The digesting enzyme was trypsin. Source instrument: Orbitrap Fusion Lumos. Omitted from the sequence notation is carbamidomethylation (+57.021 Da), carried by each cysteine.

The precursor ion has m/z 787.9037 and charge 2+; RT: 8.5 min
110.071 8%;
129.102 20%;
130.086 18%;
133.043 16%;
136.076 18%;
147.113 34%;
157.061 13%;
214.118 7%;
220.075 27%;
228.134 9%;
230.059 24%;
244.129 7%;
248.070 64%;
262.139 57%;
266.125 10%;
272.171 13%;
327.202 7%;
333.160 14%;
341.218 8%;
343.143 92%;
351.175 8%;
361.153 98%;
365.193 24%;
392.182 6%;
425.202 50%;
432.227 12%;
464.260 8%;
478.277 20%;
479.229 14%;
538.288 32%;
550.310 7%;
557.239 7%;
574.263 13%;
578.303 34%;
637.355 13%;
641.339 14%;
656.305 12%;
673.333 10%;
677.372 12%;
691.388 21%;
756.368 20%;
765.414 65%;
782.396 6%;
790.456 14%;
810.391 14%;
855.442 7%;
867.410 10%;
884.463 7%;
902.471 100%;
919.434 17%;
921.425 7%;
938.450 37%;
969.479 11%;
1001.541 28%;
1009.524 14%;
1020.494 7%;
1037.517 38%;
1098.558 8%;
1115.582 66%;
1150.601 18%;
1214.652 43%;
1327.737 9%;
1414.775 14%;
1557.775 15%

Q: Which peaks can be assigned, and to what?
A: y1 147.113; y2 262.139; y3 425.202; y4 538.288; y5 637.355; y7 765.414; y8 902.471; y9 1001.541; y10 1115.582; y11 1214.652; y12 1327.737; y13 1414.775; b2 248.070; b3 361.153; b5 574.263; b6 673.333; b7 810.391; b8 867.410; b9 938.450; b10 1037.517; b11 1150.601; y1-H2O 129.102; y1-NH3 130.086; y2-H2O 244.129; y8-H2O 884.463; y10-NH3 1098.558; b2-H2O 230.059; b3-H2O 343.143; b5-NH3 557.239; b6-NH3 656.305; b9-NH3 921.425; b10-NH3 1020.494; a1 133.043; a2 220.075; a3 333.160; a7 782.396; a10 1009.524; int VN 214.118; int GAV 228.134; int HGA 266.125; int LVN 327.202; int GAVL 341.218; int NVH 351.175; int VHGA 365.193; int LYD 392.182; imm(H) 110.071; imm(Y) 136.076

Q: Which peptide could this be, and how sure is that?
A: CSLVNVHGAVLYDK, firm, 99%

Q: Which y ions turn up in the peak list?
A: y1, y2, y3, y4, y5, y7, y8, y9, y10, y11, y12 and y13.

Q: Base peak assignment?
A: m/z 902.471 is due to y8, that is, the last 8 residues (HGAVLYDK), charge 1+.

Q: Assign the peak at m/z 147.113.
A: The ion y1 gives the peak at m/z 147.113; it corresponds to the last residue (K), charge 1+.